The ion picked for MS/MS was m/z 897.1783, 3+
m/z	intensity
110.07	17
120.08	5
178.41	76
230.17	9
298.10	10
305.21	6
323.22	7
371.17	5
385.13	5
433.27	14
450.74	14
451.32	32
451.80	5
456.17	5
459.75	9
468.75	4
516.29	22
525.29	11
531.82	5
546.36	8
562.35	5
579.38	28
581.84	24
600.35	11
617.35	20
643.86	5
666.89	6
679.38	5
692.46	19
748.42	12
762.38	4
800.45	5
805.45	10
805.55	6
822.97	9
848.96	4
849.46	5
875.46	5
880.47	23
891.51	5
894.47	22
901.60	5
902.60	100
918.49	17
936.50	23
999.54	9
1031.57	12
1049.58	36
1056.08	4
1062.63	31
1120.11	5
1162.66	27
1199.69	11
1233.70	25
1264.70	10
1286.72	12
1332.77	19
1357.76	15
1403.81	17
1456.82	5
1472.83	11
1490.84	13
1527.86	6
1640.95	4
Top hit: [+304.2071]-QLSDTSIIAVASHC[+57.0215]PLLQK[+304.2071], probability 0.99
PTMs: a TMTpro tag on the N-terminus, carbamidomethylation on C14 and a TMTpro tag on K19
Elemental formula: C106[13C]14H203N27[15N]4O35S
Calculated monoisotopic mass: 2688.5130 Da
Explained intensity: 70%
Cleavages seen: 17 of 18
Species: Homo sapiens
Precursor neutral mass: 2688.513 Da
Peak labels:
110.07	17	immonium H
120.08	5	?
178.41	76	?
230.17	9	?
298.10	10	internal-HC[+57.0215]
305.21	6	intact tag
323.22	7	?
371.17	5	internal-C[+57.0215]PL
385.13	5	internal-SHC[+57.0215]
433.27	14	b1
450.74	14	?
451.32	32	y1
451.80	5	y5²⁺
456.17	5	internal-ASHC[+57.0215]
459.75	9	?
468.75	4	?
516.29	22	?
525.29	11	?
531.82	5	y6²⁺
546.36	8	b2
562.35	5	y2-NH3
579.38	28	y2
581.84	24	?
600.35	11	y7²⁺
617.35	20	?
643.86	5	y8²⁺
666.89	6	?
679.38	5	y9²⁺
692.46	19	y3
748.42	12	b4
762.38	4	?
800.45	5	?
805.45	10	b13-H2O²⁺
805.55	6	y4
822.97	9	?
848.96	4	?
849.46	5	b5
875.46	5	?
880.47	23	?
891.51	5	prec-NH3³⁺
894.47	22	b14²⁺
901.60	5	?
902.60	100	y5
918.49	17	b6-H2O
936.50	23	b6
999.54	9	b16²⁺
1031.57	12	b7-H2O
1049.58	36	b7
1056.08	4	b17²⁺
1062.63	31	y6
1120.11	5	b18²⁺
1162.66	27	b8
1199.69	11	y7
1233.70	25	b9
1264.70	10	?
1286.72	12	y8
1332.77	19	b10
1357.76	15	y9
1403.81	17	b11
1456.82	5	y10
1472.83	11	b12-H2O
1490.84	13	b12
1527.86	6	y11
1640.95	4	y12

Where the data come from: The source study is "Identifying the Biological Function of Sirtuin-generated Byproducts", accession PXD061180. Organism of origin: Homo sapiens. Conditions of this sample: strain: HCT116; material: cell lysate; extract: soluble fraction after 48-58 °C heat gradient; multiplexed treatments: water control, O-acetyl-ADP-ribose, ADP-ribose, nicotinamide, NAD, AMP (1 mM each). Proteolytic enzyme: trypsin. MS/MS on Orbitrap Fusion Lumos, fragmentation by HCD.